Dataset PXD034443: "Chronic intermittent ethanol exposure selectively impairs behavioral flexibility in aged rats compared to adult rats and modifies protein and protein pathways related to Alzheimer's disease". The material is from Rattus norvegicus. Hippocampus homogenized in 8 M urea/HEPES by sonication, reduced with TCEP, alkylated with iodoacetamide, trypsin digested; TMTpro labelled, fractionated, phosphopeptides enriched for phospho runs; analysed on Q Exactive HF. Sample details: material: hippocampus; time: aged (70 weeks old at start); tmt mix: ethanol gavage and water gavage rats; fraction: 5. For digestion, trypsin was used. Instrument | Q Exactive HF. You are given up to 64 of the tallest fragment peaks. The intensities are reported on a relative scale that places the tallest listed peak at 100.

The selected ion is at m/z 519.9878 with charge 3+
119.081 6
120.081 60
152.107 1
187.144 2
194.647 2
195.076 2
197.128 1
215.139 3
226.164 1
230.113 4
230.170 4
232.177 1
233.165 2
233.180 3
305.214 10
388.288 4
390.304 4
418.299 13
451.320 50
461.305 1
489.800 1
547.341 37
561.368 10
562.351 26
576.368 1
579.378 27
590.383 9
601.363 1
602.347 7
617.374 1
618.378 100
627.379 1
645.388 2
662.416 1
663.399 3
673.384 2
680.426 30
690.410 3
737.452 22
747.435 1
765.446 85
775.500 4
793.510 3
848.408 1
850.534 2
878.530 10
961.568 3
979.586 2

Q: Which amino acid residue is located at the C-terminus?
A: Lysine (K).

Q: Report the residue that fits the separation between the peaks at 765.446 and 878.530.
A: A gap of 113.084 fits leucine or isoleucine (L/I), residue mass 113.084.

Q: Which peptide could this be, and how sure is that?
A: {"(+304.21)-LEAFLTQK(+304.21)": "99%"}

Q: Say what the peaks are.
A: 451.320 y1, 226.164 y1 2+, 579.378 y2, 680.426 y3, 793.510 y4, 418.299 b1, 547.341 b2, 618.378 b3, 765.446 b4, 878.530 b5, 979.586 b6, 561.368 y2-H2O, 562.351 y2-NH3, 662.416 y3-H2O, 663.399 y3-NH3, 775.500 y4-H2O, 747.435 b4-H2O, 961.568 b6-H2O, 390.304 a1, 590.383 a3, 737.452 a4, 850.534 a5, 187.144 LT-CO internal, 197.128 LT-H2O internal, 215.139 LT internal, 230.113 TQ internal, 120.081 immonium F, 305.214 cleaved tag